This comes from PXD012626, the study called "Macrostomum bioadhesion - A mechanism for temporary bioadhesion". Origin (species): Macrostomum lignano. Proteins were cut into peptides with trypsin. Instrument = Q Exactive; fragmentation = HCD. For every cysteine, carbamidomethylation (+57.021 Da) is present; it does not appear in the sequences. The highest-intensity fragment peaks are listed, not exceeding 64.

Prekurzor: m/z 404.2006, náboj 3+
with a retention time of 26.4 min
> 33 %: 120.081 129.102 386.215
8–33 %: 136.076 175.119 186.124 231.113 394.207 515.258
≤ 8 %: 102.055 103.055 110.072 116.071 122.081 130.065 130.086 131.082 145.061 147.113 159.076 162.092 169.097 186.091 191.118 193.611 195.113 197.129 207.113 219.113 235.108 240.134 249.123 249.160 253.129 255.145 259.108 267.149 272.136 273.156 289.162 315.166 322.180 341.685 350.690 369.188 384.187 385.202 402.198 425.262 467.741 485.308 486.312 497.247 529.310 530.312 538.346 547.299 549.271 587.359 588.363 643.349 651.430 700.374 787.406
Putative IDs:
  EFFSGKEPNR | near certain
PTMs: none; Chemical formula: C54H79N15O17; Theoretical neutral mass: 1209.5778 Da; Precursor mass error: +1.8 ppm; Matched intensity: 64%; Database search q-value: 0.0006; Measured neutral mass: 1209.580 Da; Order not fixed by the main ion series: E1-F2
Peak annotations:
| m/z | ion |
|---|---|
| 175.119 | y(1) |
| 289.162 | y(2) |
| 386.215 | y(3) |
| 193.611 | y(3)²⁺ |
| 515.258 | y(4) |
| 643.349 | y(5) |
| 322.180 | y(5)²⁺ |
| 700.374 | y(6) |
| 350.690 | y(6)²⁺ |
| 787.406 | y(7) |
| 394.207 | y(7)²⁺ |
| 467.741 | y(8)²⁺ |
| 272.136 | y(2)-NH3 |
| 369.188 | y(3)-NH3 |
| 497.247 | y(4)-H2O |
| 341.685 | y(6)-H2O²⁺ |
| 385.202 | y(7)-H2O²⁺ |
| 259.108 | b(2)-H2O |
| 102.055 | a(1) |
| 249.123 | a(2) |
| 145.061 | internal SG |
| 186.124 | internal GK |
| 207.113 | internal FS-CO |
| 235.108 | internal FS |
| 255.145 | internal SGK-H2O |
| 273.156 | internal SGK |
| 315.166 | internal GKE |
| 402.198 | internal SGKE |
| 120.081 | imm(F) |